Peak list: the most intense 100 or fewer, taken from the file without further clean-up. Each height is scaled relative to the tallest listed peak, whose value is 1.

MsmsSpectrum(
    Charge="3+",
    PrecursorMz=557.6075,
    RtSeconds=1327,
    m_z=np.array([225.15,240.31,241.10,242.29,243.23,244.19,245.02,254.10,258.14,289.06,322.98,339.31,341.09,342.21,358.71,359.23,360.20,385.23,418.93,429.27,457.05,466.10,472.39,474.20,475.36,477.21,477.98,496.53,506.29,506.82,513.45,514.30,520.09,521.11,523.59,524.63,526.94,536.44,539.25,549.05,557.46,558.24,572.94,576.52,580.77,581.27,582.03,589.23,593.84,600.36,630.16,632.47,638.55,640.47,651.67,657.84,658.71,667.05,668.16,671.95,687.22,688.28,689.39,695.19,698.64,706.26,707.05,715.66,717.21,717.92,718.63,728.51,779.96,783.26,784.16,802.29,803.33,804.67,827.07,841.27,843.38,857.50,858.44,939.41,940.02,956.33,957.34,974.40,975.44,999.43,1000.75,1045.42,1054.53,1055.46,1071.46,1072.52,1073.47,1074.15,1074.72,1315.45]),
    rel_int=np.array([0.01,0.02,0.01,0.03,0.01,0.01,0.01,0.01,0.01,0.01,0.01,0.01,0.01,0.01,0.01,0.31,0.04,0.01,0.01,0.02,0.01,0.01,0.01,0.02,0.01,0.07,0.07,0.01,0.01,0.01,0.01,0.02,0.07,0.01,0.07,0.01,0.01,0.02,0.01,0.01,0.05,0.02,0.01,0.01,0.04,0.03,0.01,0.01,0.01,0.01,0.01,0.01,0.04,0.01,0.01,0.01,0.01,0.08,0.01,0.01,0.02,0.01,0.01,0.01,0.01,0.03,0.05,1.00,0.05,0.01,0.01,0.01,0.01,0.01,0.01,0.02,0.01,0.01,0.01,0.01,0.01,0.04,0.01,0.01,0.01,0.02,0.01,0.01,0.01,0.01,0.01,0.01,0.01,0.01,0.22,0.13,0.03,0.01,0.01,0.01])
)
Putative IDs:
* IKPGDDNSVRDDPSR [0.99]
Intensity explained: 55%
Residues the ladder does not order: N7-D11, P13-R15
What each peak is: y13^2 at 715.66; y3 at 359.23; y12^2 at 667.05; y14^3 at 520.09; y9^2 at 523.59; y3 13C at 360.20; y10^2 at 580.77; y11^2 at 638.55; b2 at 242.29; y13-18^2 at 706.26; y4 at 474.20; y4 13C at 475.36

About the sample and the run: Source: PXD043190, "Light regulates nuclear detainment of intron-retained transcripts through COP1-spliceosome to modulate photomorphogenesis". The sample was obtained from Arabidopsis thaliana. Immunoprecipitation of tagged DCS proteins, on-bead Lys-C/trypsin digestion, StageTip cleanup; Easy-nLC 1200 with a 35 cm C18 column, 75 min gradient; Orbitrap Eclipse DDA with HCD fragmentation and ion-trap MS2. The sample: genotype: DCS6 overexpression (YFP tag); treatment: immunoprecipitation bait DCS6 (YFP tag). Digestion was done with trypsin. Fragmentation type: HCD. Fragment m/z values are accurate only to about 0.5.